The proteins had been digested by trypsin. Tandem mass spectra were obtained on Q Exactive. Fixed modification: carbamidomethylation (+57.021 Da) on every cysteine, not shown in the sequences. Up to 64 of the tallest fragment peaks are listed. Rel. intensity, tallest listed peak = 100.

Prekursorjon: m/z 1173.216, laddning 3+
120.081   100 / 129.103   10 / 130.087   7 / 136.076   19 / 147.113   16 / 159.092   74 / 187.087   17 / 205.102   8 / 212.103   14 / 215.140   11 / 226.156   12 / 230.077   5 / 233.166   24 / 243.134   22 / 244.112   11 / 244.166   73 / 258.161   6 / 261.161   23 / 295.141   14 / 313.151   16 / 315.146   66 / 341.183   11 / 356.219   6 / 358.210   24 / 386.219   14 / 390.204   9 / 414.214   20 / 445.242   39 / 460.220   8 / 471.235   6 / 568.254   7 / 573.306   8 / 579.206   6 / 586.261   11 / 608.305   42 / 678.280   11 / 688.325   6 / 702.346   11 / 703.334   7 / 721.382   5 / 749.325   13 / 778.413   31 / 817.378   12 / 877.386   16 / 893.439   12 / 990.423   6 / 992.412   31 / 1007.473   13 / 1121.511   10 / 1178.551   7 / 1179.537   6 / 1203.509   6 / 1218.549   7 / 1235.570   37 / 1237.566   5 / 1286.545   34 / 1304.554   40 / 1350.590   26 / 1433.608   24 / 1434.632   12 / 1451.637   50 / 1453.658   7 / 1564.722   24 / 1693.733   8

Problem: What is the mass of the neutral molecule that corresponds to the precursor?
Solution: Take the m/z, subtract 1.00728, multiply what remains by 3, and you get 3516.626 Da.

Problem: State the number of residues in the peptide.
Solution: 32 residues long.

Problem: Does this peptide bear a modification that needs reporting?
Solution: No, none to report.

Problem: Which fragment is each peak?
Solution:
120.081,immonium F
129.103,y1-18
130.087,y1-17
136.076,immonium Y
147.113,y1
159.092,immonium W
212.103,internal PN
215.140,internal IT
226.156,y2-18
230.077,internal ND
233.166,internal FL-28
243.134,internal LE
244.166,y2
261.161,internal FL
295.141,internal PNT-18
313.151,internal PNT
315.146,b3
341.183,y3-17
356.219,internal LEL
358.210,y3
386.219,a4
390.204,internal FLE
414.214,b4
445.242,y4
460.220,internal PNTF
471.235,b5
568.254,b6-18
573.306,internal PNTFL
586.261,b6
608.305,y5
702.346,internal PNTFLE
721.382,y6
749.325,b7
778.413,y7
877.386,b8
893.439,y8
992.412,b9
1007.473,y9
1121.511,y10
1178.551,y11
1203.509,b11
1218.549,y12-17
1235.570,y12
1286.545,b12-18
1304.554,b12
1350.590,y13
1433.608,b13-18
1434.632,y14-17
1451.637,b13
1564.722,b14
1693.733,b15

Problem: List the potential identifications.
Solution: AGWVGDYQDPNTFLELFITDGGNNDGLYSNPK
Assignment confidence: confident

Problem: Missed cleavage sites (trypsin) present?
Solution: Missed sites: 0.

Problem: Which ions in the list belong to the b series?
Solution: b3, b4, b5, b6, b7, b8, b9, b11, b12, b13, b14 and b15.

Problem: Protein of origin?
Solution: Peptide ABC transporter substrate-binding protein (FUT82_11305, A0AAE6IUE4, Treponema phagedenis), residues 427 to 458 (shared; other genes: 1).